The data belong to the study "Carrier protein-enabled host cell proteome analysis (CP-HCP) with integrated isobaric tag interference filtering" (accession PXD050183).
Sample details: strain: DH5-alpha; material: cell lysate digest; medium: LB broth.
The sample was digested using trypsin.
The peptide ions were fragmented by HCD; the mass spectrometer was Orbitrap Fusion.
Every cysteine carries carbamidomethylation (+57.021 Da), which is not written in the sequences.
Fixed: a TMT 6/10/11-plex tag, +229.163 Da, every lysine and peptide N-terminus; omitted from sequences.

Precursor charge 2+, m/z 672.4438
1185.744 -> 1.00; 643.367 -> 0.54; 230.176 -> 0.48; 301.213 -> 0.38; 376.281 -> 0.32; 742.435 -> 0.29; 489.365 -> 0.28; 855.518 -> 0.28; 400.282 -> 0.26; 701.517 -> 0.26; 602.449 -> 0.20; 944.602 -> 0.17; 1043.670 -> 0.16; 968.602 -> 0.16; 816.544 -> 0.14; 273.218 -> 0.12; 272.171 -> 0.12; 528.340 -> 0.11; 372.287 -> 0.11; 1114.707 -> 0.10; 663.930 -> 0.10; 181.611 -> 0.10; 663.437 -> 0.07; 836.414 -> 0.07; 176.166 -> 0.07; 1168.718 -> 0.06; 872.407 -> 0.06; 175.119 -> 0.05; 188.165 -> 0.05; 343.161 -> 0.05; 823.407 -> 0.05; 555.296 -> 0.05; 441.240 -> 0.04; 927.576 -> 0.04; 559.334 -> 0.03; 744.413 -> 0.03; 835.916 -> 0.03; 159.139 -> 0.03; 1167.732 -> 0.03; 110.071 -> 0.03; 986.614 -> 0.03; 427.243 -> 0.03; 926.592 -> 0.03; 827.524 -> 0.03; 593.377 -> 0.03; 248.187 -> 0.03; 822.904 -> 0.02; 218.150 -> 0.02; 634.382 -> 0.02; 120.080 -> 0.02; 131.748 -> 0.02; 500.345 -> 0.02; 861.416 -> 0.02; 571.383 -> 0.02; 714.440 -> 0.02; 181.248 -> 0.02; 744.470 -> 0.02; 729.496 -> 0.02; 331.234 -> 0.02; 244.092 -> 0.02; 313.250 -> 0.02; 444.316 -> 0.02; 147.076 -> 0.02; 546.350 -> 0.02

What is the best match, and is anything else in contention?
AVQDVILK (confident)

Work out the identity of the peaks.
244.092 internal-QD
273.218 a1
301.213 b1
343.161 internal-VQD
372.287 a2
376.281 y1
400.282 b2
489.365 y2
500.345 a3
528.340 b3
602.449 y3
643.367 b4
663.437 precursor-H2O++
663.930 precursor-NH3++
701.517 y4
714.440 a5
742.435 b5
816.544 y5
827.524 a6
855.518 b6
926.592 y6-H2O
927.576 y6-NH3
944.602 y6
968.602 b7
1043.670 y7